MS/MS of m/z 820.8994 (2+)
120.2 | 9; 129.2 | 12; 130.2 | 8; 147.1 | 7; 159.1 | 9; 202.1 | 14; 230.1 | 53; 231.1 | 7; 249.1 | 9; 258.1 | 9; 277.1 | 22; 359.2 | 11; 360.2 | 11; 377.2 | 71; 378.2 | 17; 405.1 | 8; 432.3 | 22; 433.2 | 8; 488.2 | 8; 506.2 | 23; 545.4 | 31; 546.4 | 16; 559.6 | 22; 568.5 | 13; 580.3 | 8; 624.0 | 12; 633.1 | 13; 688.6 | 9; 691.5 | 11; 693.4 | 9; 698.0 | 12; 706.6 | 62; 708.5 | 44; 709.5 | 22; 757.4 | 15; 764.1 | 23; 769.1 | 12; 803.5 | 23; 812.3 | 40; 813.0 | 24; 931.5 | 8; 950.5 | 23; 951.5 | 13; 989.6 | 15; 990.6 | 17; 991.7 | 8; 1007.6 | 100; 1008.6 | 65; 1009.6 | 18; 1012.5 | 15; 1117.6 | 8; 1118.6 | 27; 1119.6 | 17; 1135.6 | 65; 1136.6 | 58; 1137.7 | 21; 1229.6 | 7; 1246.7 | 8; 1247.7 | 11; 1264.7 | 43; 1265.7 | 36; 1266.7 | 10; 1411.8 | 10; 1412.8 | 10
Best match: NDFEQGELYLREK
Confidence: very high, 99%
PTMs: none
Share of listed intensity explained: 80%
Cleavages seen: 10 of 12
Protein: Serine beta-lactamase-like protein LACTB, mitochondrial (LACTB, P83111)
Residues: 285-297
Taxon: Homo sapiens
Precursor neutral mass: 1639.784 Da
Order taken from the database: E7-L8, R11-E12
Matched peaks:
ion	m/z
immonium F	120.2
y1-H2O	129.2
y1	147.1
a2	202.1
b2	230.1
y2-H2O	258.1
b3-H2O	359.2
b3-NH3	360.2
b3	377.2
b3 13C	378.2
y3	432.3
y3 13C	433.2
b4-H2O	488.2
b4	506.2
y4	545.4
y9 2+	568.5
y10-H2O 2+	624.0
y10 2+	633.1
y5-NH3 or b6	691.5
y11 2+	706.6
y5	708.5
y5 13C	709.5
y12 2+	764.1
y6-H2O or b7-NH3	803.5
precursor-H2O 2+	812.3
y7	950.5
y7 13C	951.5
y8-H2O	989.6
y8-NH3	990.6
y8-NH3 13C	991.7
y8	1007.6
y8 13C	1008.6
y9-H2O	1117.6
y9-NH3	1118.6
y9-NH3 13C	1119.6
y9	1135.6
y9 13C	1136.6
y10-H2O	1246.7
y10-NH3	1247.7
y10	1264.7
y10 13C	1265.7
y11	1411.8
y11 13C	1412.8

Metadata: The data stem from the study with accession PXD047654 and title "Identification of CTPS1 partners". The sample was sourced from Homo sapiens. The sample: strain: HEK293T; material: cells; extract: GFP-Trap immunoprecipitate, on-bead tryptic digest. Peptides were generated by digestion with trypsin. For these measurements the instrument was Orbitrap Fusion and fragmentation was done by HCD. MS2 resolution: low (0.5 m/z tolerance).